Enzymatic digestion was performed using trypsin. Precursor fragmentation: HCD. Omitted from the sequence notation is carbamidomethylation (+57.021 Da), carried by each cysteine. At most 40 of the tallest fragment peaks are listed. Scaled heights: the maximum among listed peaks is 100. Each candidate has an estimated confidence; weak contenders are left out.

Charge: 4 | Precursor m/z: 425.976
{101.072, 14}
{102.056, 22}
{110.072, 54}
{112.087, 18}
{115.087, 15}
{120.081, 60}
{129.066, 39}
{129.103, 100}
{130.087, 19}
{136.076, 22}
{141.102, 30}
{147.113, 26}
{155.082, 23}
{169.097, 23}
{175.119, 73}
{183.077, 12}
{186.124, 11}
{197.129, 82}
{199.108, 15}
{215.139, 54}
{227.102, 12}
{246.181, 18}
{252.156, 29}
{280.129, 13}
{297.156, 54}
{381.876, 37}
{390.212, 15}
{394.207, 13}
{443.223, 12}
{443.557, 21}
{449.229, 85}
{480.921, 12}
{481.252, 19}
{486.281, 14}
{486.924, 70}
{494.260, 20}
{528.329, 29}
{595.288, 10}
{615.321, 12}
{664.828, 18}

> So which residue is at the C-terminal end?
It is arginine (R).

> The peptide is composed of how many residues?
It contains 14 residues.

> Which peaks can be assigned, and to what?
175.119 y1 +R, 252.156 y4++ +TAR, 390.212 y6++ +FE, 494.260 y8++ +HA, 381.876 y9+++ +R, 449.229 y11+++ +SD, 486.924 y12+++ +L, 486.281 y4-NH3, 615.321 y5-NH3, 664.828 y11-NH3++, 102.056 a1, 215.139 a2, 110.072 H immonium, 112.087 R-NH3 immonium, 120.081 F immonium

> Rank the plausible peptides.
EILSDRHAFETARR (very strong, 99%)